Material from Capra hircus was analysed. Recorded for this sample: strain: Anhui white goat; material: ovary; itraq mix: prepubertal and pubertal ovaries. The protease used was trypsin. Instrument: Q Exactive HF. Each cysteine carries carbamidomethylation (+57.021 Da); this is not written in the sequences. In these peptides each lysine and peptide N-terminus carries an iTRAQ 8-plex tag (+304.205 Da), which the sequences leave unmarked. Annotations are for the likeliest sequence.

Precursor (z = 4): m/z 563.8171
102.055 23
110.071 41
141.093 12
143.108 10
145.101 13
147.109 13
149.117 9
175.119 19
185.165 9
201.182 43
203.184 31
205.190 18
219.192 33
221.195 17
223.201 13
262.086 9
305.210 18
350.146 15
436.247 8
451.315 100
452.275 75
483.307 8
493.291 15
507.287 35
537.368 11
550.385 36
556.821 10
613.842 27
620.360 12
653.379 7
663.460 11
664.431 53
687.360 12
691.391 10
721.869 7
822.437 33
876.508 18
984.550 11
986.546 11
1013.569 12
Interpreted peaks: {"y1": 451.315, "y2": 550.385, "y3": 663.460, "b1": 452.275, "b3": 664.431, "b5": 876.508, "b6": 1013.569, "b6++": 507.287, "b7++": 556.821, "b8++": 613.842, "b9++": 687.360, "b10-H2O++": 721.869, "a2": 537.368, "NM[Oxidation] internal": 262.086, "PDH internal": 350.146, "Imm-E": 102.055, "Imm-H": 110.071, "intact tag": 305.210}
Peptide call: FLVPDHVNM[Oxidation]SELVK - 99%
PTMs: oxidation on M9
Chemical formula: C88[13C]14H166N24[15N]2O28S
Monoisotopic mass: 2251.2496 Da
Precursor mass error: -4.6 ppm
Matched intensity: 59%
Neutral mass: 2251.239 Da
Order not shown by the fragments: L2-V3, P4-D5, S10-E11